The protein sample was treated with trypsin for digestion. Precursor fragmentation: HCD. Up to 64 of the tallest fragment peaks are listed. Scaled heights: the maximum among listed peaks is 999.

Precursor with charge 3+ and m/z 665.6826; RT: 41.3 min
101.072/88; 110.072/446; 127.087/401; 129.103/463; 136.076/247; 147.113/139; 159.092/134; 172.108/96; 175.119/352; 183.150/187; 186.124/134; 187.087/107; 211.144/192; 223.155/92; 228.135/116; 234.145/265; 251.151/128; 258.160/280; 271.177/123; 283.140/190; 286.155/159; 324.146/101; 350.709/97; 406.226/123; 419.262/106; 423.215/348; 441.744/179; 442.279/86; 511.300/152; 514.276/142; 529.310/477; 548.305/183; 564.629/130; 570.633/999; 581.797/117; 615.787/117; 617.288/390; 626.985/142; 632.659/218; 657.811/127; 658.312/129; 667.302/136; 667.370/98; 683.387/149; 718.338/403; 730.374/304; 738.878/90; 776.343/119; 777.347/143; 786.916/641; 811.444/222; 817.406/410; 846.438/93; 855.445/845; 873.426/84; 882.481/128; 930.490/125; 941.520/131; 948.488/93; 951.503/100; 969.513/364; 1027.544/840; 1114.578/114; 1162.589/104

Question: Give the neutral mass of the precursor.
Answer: Taking the proton mass 1.00728 off the m/z and then multiplying by 3 gives 1994.026 Da.

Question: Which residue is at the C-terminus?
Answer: Lysine, K.

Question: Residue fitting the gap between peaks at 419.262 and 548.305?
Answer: The gap equals 129.043 and corresponds to glutamate (E), which has a residue mass of 129.043.

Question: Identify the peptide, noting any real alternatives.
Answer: VWHLVRPTDEVDEGKSK
Match confidence: very high, 99%
Competing matches: none

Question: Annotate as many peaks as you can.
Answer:
imm. H 110.072
y1-18 129.103
y1 147.113
imm. W 159.092
y2 234.145
a2 258.160
b2 286.155
y4 419.262
b3 423.215
y5 548.305
y15^3 570.633
y16^3 632.659
y13^2 730.374
y14^2 786.916
b14^2 817.406
y15-18^2 846.438
y15^2 855.445
y8-18 873.426
y16^2 948.488